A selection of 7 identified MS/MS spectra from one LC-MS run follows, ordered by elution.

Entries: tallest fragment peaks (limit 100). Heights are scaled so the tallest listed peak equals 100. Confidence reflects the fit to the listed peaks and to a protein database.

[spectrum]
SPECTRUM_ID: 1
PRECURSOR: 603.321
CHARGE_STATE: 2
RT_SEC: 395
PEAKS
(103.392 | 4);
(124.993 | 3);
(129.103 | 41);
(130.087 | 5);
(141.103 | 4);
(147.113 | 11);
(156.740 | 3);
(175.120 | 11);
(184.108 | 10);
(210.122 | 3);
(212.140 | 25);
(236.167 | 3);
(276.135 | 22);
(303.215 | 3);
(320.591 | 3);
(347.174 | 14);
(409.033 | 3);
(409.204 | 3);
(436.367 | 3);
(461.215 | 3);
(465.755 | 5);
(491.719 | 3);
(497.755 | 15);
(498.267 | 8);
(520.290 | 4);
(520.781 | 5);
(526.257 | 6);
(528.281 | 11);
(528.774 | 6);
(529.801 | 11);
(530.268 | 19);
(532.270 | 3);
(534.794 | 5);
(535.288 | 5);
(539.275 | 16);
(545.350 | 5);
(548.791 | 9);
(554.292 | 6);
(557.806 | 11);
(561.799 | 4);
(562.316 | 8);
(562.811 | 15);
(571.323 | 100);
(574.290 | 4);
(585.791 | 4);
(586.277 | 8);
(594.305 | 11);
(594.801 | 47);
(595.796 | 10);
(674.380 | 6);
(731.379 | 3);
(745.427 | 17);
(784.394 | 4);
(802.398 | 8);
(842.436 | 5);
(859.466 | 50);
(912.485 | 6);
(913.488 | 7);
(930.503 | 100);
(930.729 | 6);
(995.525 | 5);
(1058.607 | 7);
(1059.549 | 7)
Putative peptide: M(+15.99)KANAERIEK
Estimated confidence: 99%
Cleavages seen: 8 of 9
Identified fragments: {"147.11": "y1", "545.35": "y4", "674.38": "y5", "745.43": "y6", "859.47": "y7", "930.50": "y8", "465.76": "y8++", "1058.61": "y9", "529.80": "y9++", "276.14": "b2", "347.17": "b3", "461.22": "b4", "409.20": "b7++", "530.27": "b9++", "129.10": "y1-H2O", "130.09": "y1-NH3", "842.44": "y7-NH3", "913.49": "y8-NH3", "212.14": "b2-CH4SO", "912.49": "b8-H2O", "995.53": "b9-CH4SO", "571.32": "prec-CH4SO++", "594.31": "prec-H2O++", "594.80": "prec-NH3++", "528.28": "ERIE internal"}

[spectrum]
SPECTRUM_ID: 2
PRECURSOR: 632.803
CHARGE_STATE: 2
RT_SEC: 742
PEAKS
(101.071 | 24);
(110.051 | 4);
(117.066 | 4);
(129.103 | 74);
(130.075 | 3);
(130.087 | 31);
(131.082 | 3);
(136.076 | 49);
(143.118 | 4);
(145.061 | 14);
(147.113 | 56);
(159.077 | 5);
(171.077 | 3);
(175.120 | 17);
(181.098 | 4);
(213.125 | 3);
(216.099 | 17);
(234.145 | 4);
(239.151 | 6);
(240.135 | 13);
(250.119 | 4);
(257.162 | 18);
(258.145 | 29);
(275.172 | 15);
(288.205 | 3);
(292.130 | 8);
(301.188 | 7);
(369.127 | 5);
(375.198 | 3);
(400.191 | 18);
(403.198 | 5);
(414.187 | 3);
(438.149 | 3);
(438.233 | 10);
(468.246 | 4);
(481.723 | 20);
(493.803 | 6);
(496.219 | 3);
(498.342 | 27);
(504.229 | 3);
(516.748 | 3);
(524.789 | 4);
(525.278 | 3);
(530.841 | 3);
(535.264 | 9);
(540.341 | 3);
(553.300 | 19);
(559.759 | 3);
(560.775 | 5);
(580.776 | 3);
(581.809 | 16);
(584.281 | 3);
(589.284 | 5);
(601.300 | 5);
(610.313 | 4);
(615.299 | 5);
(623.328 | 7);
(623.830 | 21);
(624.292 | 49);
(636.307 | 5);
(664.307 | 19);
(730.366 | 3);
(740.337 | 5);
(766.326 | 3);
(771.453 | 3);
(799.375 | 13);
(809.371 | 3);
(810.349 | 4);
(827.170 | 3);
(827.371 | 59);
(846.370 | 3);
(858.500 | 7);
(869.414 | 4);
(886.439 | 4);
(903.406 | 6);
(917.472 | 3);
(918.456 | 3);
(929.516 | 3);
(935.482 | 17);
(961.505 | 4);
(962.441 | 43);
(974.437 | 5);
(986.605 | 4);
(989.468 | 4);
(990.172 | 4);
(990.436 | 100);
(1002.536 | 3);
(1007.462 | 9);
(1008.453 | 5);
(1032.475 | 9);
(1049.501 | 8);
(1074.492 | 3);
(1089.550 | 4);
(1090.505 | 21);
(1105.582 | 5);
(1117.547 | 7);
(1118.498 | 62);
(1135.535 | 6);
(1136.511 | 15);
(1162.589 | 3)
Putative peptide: SGAYREYYQK
Estimated confidence: 99%
Cleavages seen: 9 of 9; Source protein: dTDP-glucose 4,6-dehydratase (SAMN02745219_01296, A0A1M6EVK8); Location: 335-344
Identified fragments: {"147.11": "y1", "275.17": "y2", "438.23": "y3", "601.30": "y4", "886.44": "y6", "1049.50": "y7", "560.78": "y8++", "589.28": "y9++", "145.06": "b2", "216.10": "b3", "535.26": "b5", "664.31": "b6", "827.37": "b7", "414.19": "b7++", "990.44": "b8", "1118.50": "b9", "129.10": "y1-H2O", "130.09": "y1-NH3", "257.16": "y2-H2O", "258.15": "y2-NH3", "869.41": "y6-NH3", "1032.48": "y7-NH3", "516.75": "y7-NH3++", "580.78": "y9-NH3++", "810.35": "b7-NH3", "117.07": "a2", "799.38": "a7", "962.44": "a8", "1090.51": "a9", "624.29": "prec-NH3++", "292.13": "YQ internal", "101.07": "Imm-Q", "136.08": "Imm-Y"}

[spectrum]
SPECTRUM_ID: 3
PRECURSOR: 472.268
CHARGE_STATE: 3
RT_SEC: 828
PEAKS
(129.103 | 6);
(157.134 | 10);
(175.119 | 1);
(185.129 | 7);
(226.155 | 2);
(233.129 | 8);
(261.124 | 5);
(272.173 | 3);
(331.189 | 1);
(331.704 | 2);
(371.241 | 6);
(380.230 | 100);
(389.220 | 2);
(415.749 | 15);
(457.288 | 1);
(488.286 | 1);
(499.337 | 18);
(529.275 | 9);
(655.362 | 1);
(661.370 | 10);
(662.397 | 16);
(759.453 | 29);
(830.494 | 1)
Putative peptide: VASRDPKPIFER
Estimated confidence: 90%
Cleavages seen: 3 of 11; Source protein: Uncharacterized protein (GFC01_08205, A0A6N7IQF1); Location: 2-13
Identified fragments: {"175.12": "y1", "661.37": "y5", "331.19": "y5++", "529.28": "b5"}
Probably co-isolated: LAPYKVPR [z=2] - b2 185.13, y2 272.17, y3 371.24, y4 499.34, y5 662.40, y6 759.45

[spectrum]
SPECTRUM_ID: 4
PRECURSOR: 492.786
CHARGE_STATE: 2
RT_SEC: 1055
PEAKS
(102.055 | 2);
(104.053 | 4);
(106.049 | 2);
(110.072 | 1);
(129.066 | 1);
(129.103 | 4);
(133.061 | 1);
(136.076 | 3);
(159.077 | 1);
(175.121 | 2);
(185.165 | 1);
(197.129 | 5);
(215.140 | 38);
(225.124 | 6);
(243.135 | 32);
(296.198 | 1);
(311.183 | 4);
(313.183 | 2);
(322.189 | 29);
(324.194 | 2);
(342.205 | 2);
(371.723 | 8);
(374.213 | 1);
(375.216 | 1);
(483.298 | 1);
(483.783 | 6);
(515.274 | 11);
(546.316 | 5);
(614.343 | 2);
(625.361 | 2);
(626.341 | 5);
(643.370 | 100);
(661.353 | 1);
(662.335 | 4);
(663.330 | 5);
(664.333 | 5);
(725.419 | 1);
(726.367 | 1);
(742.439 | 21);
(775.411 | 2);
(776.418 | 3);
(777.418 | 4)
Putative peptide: EIVPGRWK
Estimated confidence: 90%
Cleavages seen: 3 of 7; Source protein: Phosphoesterase RecJ domain-containing protein (SAMN02745219_00309, A0A1M6B4V9); Location: 263-270
Identified fragments: {"546.32": "y4", "643.37": "y5", "322.19": "y5++", "742.44": "y6", "371.72": "y6++", "243.14": "b2", "342.21": "b3", "129.10": "y1-H2O", "626.34": "y5-NH3", "225.12": "b2-H2O", "324.19": "b3-H2O", "102.06": "a1", "215.14": "a2", "483.78": "prec-H2O++", "197.13": "VP internal", "311.18": "PGR internal"}

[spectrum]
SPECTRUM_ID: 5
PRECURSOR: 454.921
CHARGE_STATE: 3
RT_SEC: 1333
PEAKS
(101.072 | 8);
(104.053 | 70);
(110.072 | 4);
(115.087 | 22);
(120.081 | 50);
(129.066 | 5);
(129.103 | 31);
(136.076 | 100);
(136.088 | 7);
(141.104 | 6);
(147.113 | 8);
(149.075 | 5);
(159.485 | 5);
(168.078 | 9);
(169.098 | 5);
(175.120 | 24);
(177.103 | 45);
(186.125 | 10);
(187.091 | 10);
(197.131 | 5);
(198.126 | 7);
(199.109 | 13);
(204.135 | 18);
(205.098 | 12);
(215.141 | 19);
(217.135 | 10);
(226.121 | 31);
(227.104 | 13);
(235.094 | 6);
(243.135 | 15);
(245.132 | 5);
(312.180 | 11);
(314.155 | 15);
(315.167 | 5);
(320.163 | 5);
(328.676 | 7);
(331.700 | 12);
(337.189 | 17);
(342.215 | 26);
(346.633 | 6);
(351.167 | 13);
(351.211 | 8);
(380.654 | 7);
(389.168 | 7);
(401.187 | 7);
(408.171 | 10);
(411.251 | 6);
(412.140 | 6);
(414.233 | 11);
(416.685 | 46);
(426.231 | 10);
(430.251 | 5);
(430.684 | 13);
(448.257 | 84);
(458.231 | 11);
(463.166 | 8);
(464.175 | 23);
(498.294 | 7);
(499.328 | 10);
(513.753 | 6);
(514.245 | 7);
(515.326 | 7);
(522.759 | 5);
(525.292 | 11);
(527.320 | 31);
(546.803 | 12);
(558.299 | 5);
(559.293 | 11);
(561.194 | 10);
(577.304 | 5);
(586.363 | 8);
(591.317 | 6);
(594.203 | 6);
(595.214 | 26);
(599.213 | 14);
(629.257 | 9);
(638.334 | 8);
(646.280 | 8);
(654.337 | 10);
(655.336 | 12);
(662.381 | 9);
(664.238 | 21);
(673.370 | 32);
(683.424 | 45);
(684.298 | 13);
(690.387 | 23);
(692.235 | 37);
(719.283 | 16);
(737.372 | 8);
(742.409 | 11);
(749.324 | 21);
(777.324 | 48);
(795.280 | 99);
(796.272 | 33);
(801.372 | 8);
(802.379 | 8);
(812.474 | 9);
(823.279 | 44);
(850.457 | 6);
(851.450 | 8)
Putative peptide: GKEVLYPQPFGK
Estimated confidence: 99%
Cleavages seen: 8 of 11
Identified fragments: {"147.11": "y1", "204.14": "y2", "448.26": "y4", "673.37": "y6", "337.19": "y6++", "186.13": "b2", "315.17": "b3", "414.23": "b4", "527.32": "b5", "690.39": "b6", "129.10": "y1-H2O", "559.29": "y5-NH3", "328.68": "y6-NH3++", "169.10": "b2-NH3", "199.11": "b4-NH3++", "499.33": "a5", "101.07": "Imm-Q", "120.08": "Imm-F", "136.08": "Imm-Y"}
Probably co-isolated: GFIEIM(+15.99)ENVHR [z=3] - y1 175.12, b2 205.10, y2 312.18, y3 411.25, y4 525.29, y5 654.34, y6 801.37

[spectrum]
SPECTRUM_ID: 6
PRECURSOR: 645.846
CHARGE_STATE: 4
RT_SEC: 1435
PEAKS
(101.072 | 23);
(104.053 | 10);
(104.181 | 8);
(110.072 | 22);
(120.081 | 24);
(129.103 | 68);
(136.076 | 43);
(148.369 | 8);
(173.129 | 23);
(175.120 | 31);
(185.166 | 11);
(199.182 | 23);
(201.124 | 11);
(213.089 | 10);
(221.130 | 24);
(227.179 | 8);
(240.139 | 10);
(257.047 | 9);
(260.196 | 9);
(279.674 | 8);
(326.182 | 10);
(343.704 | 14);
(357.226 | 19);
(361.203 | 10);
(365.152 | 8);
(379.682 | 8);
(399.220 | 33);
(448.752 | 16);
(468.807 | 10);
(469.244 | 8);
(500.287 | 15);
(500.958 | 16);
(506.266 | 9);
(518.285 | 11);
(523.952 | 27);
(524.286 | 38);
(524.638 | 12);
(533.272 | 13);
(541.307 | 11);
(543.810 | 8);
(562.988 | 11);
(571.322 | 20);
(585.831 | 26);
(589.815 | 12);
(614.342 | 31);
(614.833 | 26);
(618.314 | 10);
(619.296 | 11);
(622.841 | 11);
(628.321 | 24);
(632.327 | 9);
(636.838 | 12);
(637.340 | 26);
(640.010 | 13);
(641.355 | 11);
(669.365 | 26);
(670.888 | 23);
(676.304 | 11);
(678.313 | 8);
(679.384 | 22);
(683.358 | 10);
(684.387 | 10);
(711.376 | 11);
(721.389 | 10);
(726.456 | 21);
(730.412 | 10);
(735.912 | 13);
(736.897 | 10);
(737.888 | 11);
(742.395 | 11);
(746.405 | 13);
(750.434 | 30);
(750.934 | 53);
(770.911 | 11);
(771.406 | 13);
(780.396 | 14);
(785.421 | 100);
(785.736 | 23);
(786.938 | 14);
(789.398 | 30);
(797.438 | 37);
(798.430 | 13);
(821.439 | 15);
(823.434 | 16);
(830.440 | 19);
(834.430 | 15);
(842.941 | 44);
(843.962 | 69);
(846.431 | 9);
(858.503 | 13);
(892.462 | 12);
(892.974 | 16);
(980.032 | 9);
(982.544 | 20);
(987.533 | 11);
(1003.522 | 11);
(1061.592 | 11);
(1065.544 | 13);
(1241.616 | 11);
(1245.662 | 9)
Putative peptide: SLRPSQQVDPDLYVHVVEKNEK
Estimated confidence: 99%
Cleavages seen: 14 of 21; Source protein: Vinylacetyl-CoA delta-isomerase (SAMN02745219_00673, A0A1M6CH06); Location: 158-179
Identified fragments: {"518.29": "y4", "746.41": "y6", "982.54": "y8", "361.20": "y9+++", "622.84": "y10++", "679.38": "y11++", "736.90": "y12++", "785.42": "y13++", "523.95": "y13+++", "842.94": "y14++", "892.46": "y15++", "201.12": "b2", "357.23": "b3", "541.31": "b5", "669.37": "b6", "797.44": "b7", "399.22": "b7++", "448.75": "b8++", "506.27": "b9++", "129.10": "y1-H2O", "500.29": "y4-H2O", "834.43": "y14-NH3++", "524.29": "b5-NH3", "326.18": "b6-H2O++", "780.40": "b7-NH3", "173.13": "a2", "101.07": "Imm-Q", "110.07": "Imm-H", "136.08": "Imm-Y"}

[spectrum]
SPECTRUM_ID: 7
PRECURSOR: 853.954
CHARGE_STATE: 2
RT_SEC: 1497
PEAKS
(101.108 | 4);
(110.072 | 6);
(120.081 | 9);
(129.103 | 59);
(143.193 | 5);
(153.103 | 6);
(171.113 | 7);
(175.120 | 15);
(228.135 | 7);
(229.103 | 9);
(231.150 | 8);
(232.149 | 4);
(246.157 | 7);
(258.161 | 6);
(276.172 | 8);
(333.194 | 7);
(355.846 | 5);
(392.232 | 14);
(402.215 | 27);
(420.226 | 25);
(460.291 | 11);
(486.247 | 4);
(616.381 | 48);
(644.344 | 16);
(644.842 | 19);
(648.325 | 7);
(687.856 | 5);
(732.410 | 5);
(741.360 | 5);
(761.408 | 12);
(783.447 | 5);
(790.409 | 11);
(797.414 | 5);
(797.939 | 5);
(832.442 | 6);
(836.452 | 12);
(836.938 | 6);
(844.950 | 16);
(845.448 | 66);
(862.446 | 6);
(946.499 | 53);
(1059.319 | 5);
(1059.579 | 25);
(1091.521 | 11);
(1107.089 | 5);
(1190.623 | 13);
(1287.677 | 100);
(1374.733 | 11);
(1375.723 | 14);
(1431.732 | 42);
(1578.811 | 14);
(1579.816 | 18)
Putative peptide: KFGSPMITNDGVTIAR
Estimated confidence: 99%
Cleavages seen: 12 of 15
Identified fragments: {"175.12": "y1", "246.16": "y2", "460.29": "y4", "616.38": "y6", "845.45": "y8", "946.50": "y9", "1059.58": "y10", "1190.62": "y11", "1287.68": "y12", "644.34": "y12++", "687.86": "y13++", "1431.73": "y14", "1578.81": "y15", "276.17": "b2", "333.19": "b3", "420.23": "b4", "648.33": "b6", "761.41": "b7", "862.45": "b8", "1091.52": "b10", "258.16": "b2-H2O", "402.22": "b4-H2O", "101.11": "a1", "392.23": "a4", "844.95": "prec-H2O++", "229.10": "PM internal", "120.08": "Imm-F", "644.84": "y12++ isotope", "1579.82": "y15 isotope"}

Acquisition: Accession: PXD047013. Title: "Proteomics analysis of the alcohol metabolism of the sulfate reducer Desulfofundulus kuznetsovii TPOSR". Sampled organism(s): Desulfofundulus sp. TPOSR. Conditions of this sample: strain: TPOSR (DSM 110707); genome: GCF_011393055.1; material: cells; treatment: lactate (20 mM) as electron donor; time: mid-exponential phase. Digest: trypsin. Data were collected with HCD fragmentation on Orbitrap Exploris 480.